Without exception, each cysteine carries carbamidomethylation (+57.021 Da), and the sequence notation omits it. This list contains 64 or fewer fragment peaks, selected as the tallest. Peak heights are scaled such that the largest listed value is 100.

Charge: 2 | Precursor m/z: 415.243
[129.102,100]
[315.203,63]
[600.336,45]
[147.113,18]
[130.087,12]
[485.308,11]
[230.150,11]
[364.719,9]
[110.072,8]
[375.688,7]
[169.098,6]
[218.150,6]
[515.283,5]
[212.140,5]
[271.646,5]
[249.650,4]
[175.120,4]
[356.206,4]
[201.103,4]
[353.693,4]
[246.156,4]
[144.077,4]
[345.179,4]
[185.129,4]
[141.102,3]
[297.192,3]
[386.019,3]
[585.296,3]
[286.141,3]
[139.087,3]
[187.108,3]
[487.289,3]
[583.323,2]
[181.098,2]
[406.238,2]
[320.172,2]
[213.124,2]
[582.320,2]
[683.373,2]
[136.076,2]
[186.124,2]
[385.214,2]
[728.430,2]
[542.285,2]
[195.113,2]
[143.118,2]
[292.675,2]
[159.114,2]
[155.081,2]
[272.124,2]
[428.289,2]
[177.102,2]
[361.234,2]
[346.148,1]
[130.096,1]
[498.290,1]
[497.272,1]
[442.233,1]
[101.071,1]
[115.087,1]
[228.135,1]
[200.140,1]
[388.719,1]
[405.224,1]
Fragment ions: y1 +K 147.11 | y2 +A 218.15 | y3 +P 315.20 | y4 +I 428.29 | y5 +G 485.31 | y6 +D 600.34 | y7 +K 728.43 | y7++ 364.72 | b2 +TK 230.15 | b3 +D 345.18 | b5 +GI 515.28 | b7 +PA 683.37 | y1-H2O 129.10 | y1-NH3 130.09 | y2-H2O 200.14 | y3-H2O 297.19 | y6-H2O 582.32 | y7-NH3++ 356.21 | b2-H2O 212.14 | b2-NH3 213.12 | b5-H2O 497.27 | a5 487.29 | precursor-H2O++ 406.24 | PA-CO internal 141.10 | PA internal 169.10 | DGI internal 286.14
Putative IDs: {"TKDGIPAK": 0.99}
PTMs: none
Monoisotopic mass: 828.4705 Da
Share of listed intensity explained: 76%
Protein: Large ribosomal subunit protein uL2 (rplB, Q2SU30)
Protein positions: 70-77
Observed mass: 828.471 Da

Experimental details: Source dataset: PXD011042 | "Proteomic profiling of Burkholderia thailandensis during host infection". The study's record names Homo sapiens and Burkholderia thailandensis. Recorded for this sample: extract: total lysate (input); fraction: gel band 10. The peptides come from proteins digested with trypsin. Data acquired on Q Exactive.